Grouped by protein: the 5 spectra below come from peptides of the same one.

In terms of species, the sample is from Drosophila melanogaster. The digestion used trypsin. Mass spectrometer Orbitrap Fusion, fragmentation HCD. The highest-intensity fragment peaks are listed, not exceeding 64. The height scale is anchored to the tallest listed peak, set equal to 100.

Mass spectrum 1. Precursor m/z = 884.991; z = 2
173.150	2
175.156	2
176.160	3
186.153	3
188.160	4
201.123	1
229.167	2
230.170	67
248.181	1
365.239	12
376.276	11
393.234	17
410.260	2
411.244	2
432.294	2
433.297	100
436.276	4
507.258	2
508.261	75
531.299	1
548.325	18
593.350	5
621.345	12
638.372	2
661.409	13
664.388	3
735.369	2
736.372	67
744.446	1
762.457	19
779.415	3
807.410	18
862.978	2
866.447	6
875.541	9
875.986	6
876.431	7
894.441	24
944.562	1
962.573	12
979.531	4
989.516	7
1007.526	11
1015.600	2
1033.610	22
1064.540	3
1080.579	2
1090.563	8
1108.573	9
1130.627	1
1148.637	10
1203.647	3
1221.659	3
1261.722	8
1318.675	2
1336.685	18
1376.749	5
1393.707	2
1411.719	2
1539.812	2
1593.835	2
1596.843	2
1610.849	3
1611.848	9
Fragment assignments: int(SL) = 201.12, tag ion = 230.17, a1 = 365.24, y1 = 376.28, b1 = 393.23, y2 = 433.30, b2 = 508.26, y3-NH3 = 531.30, y3 = 548.33, a3 = 593.35, b3 = 621.35, y4 = 661.41, b4 = 736.37, y5-H2O = 744.45, y5 = 762.46, a5 = 779.42, b5 = 807.41, a6 = 866.45, y6 = 875.54, precursor-H2O 2+ = 875.99, b6-H2O = 876.43, b6 = 894.44, y7-H2O = 944.56, y7 = 962.57, a7 = 979.53, b7-H2O = 989.52, b7 = 1007.53, y8-H2O = 1015.60, y8 = 1033.61, a8 = 1080.58, b8-H2O = 1090.56, b8 = 1108.57, y9-H2O = 1130.63, y9 = 1148.64, b9-H2O = 1203.65, b9 = 1221.66, y10 = 1261.72, b10-H2O = 1318.68, b10 = 1336.69, y11 = 1376.75, b11 = 1393.71
Suggested sequence: (+229.16)-YDIDASLTLDGK(+229.16)
ID confidence: 99%

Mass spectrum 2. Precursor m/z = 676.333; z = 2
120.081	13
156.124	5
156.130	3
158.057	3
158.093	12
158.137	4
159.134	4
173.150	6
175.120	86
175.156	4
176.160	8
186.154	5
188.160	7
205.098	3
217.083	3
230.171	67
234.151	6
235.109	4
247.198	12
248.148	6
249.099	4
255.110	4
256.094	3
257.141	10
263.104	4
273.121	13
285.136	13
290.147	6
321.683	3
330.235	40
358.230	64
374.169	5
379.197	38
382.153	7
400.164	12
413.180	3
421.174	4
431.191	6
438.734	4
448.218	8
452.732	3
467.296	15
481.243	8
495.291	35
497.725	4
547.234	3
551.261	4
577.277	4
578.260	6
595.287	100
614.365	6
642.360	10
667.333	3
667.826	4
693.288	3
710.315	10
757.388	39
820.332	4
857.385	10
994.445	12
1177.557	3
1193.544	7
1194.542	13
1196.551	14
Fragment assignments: immonium F = 120.08, y1-NH3 = 158.09, y1 = 175.12, int(FG) = 205.10, int(TD) = 217.08, tag ion = 230.17, int(FD-CO) = 235.11, int(HF-CO) = 257.14, int(FD) = 263.10, y2-NH3 = 273.12, int(HF) = 285.14, y2 = 290.15, a1 = 330.24, b1 = 358.23, y3-NH3 = 374.17, b4 2+ = 379.20, int(HFD) = 400.16, int(DFGT) = 421.17, y4-NH3 = 431.19, y4 = 448.22, b5 2+ = 452.73, a2 = 467.30, b6 2+ = 481.24, b2 = 495.29, y8 2+ = 497.73, int(HFDF) = 547.23, y5-H2O = 577.28, y5-NH3 = 578.26, y5 = 595.29, a3 = 614.37, b3 = 642.36, precursor-H2O 2+ = 667.33, precursor-NH3 2+ = 667.83, y6-NH3 = 693.29, y6 = 710.32, b4 = 757.39, y7 = 857.39, y8 = 994.45, b8 = 1177.56
Suggested sequence: (+229.16)-QHFDFGTDR
ID confidence: 99%

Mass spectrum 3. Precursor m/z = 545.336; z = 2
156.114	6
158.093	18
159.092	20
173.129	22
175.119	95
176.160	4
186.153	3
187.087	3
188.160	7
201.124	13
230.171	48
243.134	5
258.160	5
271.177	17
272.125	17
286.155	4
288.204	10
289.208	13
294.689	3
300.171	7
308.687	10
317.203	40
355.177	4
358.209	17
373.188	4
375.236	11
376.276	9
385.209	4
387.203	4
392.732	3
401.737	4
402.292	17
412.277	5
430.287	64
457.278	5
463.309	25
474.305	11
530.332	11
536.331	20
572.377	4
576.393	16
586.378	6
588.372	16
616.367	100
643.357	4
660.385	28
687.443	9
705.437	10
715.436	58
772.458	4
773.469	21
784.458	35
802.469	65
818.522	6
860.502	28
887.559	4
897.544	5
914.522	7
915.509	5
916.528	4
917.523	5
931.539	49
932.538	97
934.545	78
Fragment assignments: y1-NH3 = 158.09, immonium W = 159.09, int(SI-CO) = 173.13, y1 = 175.12, int(SI) = 201.12, tag ion = 230.17, int(WV-CO) = 258.16, y2-NH3 = 271.18, int(WV) = 286.16, y2 = 288.20, a1 = 289.21, int(IW) = 300.17, b1 = 317.20, int(WVS-H2O) = 355.18, y3-NH3 = 358.21, int(WVS) = 373.19, y3 = 375.24, a2 = 402.29, b2-H2O = 412.28, b2 = 430.29, y4-NH3 = 457.28, y4 = 474.31, precursor-H2O 2+ = 536.33, a3 = 588.37, b3 = 616.37, y5-NH3 = 643.36, y5 = 660.39, a4 = 687.44, b4 = 715.44, y6 = 773.47, b5-H2O = 784.46, b5 = 802.47, b6-H2O = 897.54
Suggested sequence: (+229.16)-SIWVSIR
ID confidence: 99%

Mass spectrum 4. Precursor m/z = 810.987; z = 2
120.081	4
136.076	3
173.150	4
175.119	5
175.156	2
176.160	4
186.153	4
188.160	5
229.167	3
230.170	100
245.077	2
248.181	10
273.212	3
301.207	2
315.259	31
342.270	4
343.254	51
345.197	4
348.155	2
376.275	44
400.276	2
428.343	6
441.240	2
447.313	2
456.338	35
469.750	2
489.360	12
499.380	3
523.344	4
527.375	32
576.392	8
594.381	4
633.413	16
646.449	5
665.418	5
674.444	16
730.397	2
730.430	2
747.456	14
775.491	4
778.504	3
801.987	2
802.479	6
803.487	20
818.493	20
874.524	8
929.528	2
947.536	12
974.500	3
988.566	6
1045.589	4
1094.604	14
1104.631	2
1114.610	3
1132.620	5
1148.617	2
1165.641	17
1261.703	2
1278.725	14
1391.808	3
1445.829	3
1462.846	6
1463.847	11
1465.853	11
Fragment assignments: immonium F = 120.08, tag ion = 230.17, a1 = 315.26, b1 = 343.25, int(AFE) = 348.16, y1 = 376.28, a2 = 428.34, b2 = 456.34, y2 = 489.36, a3 = 499.38, b3 = 527.38, y3 = 576.39, y4 = 633.41, a4 = 646.45, b4 = 674.44, y5-NH3 = 730.43, y5 = 747.46, a5 = 775.49, precursor-H2O 2+ = 801.99, precursor-NH3 2+ = 802.48, b5 = 803.49, y6 = 818.49, b6 = 874.52, y7-H2O = 929.53, y7 = 947.54, b7 = 988.57, b8 = 1045.59, y8 = 1094.60, a9 = 1104.63, b9-H2O = 1114.61, b9 = 1132.62, y9-NH3 = 1148.62, y9 = 1165.64, y10-NH3 = 1261.70, y10 = 1278.73
Suggested sequence: (+229.16)-IIAFEANGSLK(+229.16)
ID confidence: 99%

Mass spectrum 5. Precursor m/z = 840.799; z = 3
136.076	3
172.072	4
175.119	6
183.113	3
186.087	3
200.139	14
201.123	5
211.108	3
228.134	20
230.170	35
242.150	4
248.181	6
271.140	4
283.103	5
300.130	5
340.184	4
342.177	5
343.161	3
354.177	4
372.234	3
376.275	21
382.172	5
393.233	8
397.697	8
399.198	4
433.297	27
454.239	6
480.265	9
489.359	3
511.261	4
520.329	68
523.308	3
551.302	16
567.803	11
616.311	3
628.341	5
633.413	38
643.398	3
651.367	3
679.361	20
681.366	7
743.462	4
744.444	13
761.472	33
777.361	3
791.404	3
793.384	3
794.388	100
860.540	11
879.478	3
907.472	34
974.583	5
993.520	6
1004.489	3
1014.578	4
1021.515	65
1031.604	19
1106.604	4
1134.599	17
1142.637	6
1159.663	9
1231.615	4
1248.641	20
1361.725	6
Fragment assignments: immonium Y = 136.08, int(GN) = 172.07, int(IS-H2O) = 183.11, int(QG) = 186.09, int(IN-CO) = 200.14, int(IS) = 201.12, int(IN) = 228.13, tag ion = 230.17, int(IQ) = 242.15, int(GNV) = 271.14, int(QGN) = 300.13, int(NIN) = 342.18, int(DIN) = 343.16, y5-H2O 2+ = 372.23, y1 = 376.28, b1 = 393.23, int(QGNV) = 399.20, y2 = 433.30, b2 = 480.27, y3 = 520.33, a3 = 523.31, b3 = 551.30, y4 = 633.41, a4 = 651.37, b4 = 679.36, y5-H2O = 743.46, y5-NH3 = 744.44, y5 = 761.47, b5-NH3 = 777.36, b5 = 794.39, y6 = 860.54, a6 = 879.48, b6 = 907.47, y7 = 974.58, a7 = 993.52, b7-NH3 = 1004.49, y8-NH3 = 1014.58, b7 = 1021.52, y8 = 1031.60, a8 = 1106.60, b8 = 1134.60, y9-NH3 = 1142.64, y9 = 1159.66, b9-NH3 = 1231.62, b9 = 1248.64, b10 = 1361.73
Suggested sequence: (+229.16)-YSAQDININIQGNVQISGK(+229.16)
ID confidence: 99%

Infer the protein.
Apolipophorins (apolpp, Q9V496).